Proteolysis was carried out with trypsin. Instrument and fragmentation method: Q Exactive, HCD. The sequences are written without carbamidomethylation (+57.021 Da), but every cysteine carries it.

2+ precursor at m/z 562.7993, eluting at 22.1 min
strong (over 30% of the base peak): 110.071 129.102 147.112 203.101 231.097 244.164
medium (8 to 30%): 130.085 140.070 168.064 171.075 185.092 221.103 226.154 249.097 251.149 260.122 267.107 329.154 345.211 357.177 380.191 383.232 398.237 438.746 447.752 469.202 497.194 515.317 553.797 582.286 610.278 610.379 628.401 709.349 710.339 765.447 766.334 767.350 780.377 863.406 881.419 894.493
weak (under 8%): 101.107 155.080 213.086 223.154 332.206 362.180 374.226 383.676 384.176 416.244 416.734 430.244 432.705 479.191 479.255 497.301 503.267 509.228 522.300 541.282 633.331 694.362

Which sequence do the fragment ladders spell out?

The precursor at m/z 562.7993, charge 2+, has a neutral mass of 1123.584 Da.

Reading the y ions from the C-terminus, with water plus a proton (19.018) as the start:
y1 147.112: +128.094 = K
y2 244.164: +97.052 = P
y3 345.211: +101.047 = T
y4 416.244: +71.033 = A
y5 515.317: +99.073 = V
y6 628.401: +113.084 = L/I
y7 765.447: +137.046 = H
y8 894.493: +129.046 = E
From the final y ion to the full peptide (MH+): 230.10 = tentatively E + T, or M + V, order unknown

The b series is read from the N-terminus and starts from a proton (1.007):
b2 231.097: +230.090 = tentatively E + T, or M + V, order unknown
b4 497.194: +266.097 = tentatively E + H, order unknown
b5 610.278: +113.084 = L/I
b6 709.349: +99.071 = V
b7 780.377: +71.028 = A
b8 881.419: +101.042 = T
From the last b ion up to MH+ less water: 225.16 = tentatively K + P, order unknown

Partial sequence: <gap 230.090>EHLVATPK. Read L as L or I.

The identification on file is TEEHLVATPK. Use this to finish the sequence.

230.090 = TE (calculated 230.090)
Its calculated mass is 1123.587 Da, and the precursor gives 1123.584.

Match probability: 0.99
Matched peaks: y_1 +K at 147.112; y_2 +P at 244.164; y_3 +T at 345.211; y_4 +A at 416.244; y_5 +V at 515.317; y_6 +L at 628.401; y_7 +H at 765.447; y_7^2 at 383.232; y_8 +E at 894.493; y_8^2 at 447.752; b_2 +TE at 231.097; b_4 +EH at 497.194; b_5 +L at 610.278; b_6 +V at 709.349; b_7 +A at 780.377; b_8 +T at 881.419; y_1-H2O at 129.102; y_1-NH3 at 130.085; y_2-H2O at 226.154; y_4-H2O at 398.237; y_5-H2O at 497.301; y_6-H2O at 610.379; y_7-H2O^2 at 374.226; y_8-H2O^2 at 438.746; y_9-H2O^2 at 503.267; b_2-H2O at 213.086; b_4-H2O at 479.191; b_8-H2O at 863.406; a_2 at 203.101; a_4 at 469.202; a_5 at 582.286; precursor-H2O^2 at 553.797; int. HL-CO at 223.154; int. EH-H2O at 249.097; int. HL at 251.149; int. EH at 267.107; int. EHL-H2O at 362.180; int. EHL at 380.191; int. EHLV at 479.255; int. EEHL at 509.228; immonium K at 101.107; immonium H at 110.071